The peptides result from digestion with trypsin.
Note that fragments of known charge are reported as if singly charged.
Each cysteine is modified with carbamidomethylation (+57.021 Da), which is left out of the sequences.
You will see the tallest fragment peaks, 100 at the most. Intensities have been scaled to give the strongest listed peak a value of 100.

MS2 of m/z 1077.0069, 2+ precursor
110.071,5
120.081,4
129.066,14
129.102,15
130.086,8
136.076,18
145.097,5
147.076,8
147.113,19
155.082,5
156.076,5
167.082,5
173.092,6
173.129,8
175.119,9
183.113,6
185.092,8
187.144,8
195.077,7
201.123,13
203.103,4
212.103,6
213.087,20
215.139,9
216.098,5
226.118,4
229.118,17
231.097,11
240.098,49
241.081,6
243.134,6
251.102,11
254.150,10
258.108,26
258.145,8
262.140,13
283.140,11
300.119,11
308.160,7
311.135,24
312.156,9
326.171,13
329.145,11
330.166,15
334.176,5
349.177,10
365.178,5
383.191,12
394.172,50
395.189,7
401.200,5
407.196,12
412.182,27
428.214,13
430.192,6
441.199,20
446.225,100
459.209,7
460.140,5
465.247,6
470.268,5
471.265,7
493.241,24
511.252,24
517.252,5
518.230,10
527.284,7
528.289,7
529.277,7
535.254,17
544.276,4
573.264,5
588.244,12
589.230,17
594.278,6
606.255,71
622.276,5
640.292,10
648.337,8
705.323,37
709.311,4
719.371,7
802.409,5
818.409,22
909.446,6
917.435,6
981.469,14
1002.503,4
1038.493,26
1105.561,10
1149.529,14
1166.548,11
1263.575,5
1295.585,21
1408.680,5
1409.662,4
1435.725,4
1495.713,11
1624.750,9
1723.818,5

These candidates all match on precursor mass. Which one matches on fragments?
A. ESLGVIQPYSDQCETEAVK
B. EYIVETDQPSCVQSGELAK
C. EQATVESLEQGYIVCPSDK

Answer C: EQATVESLEQGYIVCPSDK.

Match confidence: 0.99
Peaks accounted for: y4 at 446.23, y5 at 606.26, b2-18 at 240.10, y6 at 705.32, b4-18 at 412.18, y9 at 1038.49, b2 at 258.11, b3-18 at 311.14, b5-18 at 511.25, y7 at 818.41, y11 at 1295.59, y1 at 147.11, imm Y at 136.08, VE internal at 229.12, y5-17 at 589.23, TVE internal at 330.17, y1-18 at 129.10, y10-17 at 1149.53, y8 at 981.47, y2 at 262.14, y4-18 at 428.21, TV internal at 201.12, y5-18 at 588.24, PSD internal at 300.12, y13 at 1495.71, b3 at 329.15, y10 at 1166.55, b6-18 at 640.29, LE-28 internal at 215.14, TVE-18 internal at 312.16, y14 at 1624.75, y1-17 at 130.09, PS internal at 185.09, TV-28 internal at 173.13, ESLE internal at 459.21, AT internal at 173.09, TV-18 internal at 183.11, b2-17 at 241.08, LE internal at 243.13, b4 at 430.19, GYI internal at 334.18, AT-18 internal at 155.08, y15 at 1723.82, AT-28 internal at 145.10, y12 at 1408.68, ATVE internal at 401.20, PS-18 internal at 167.08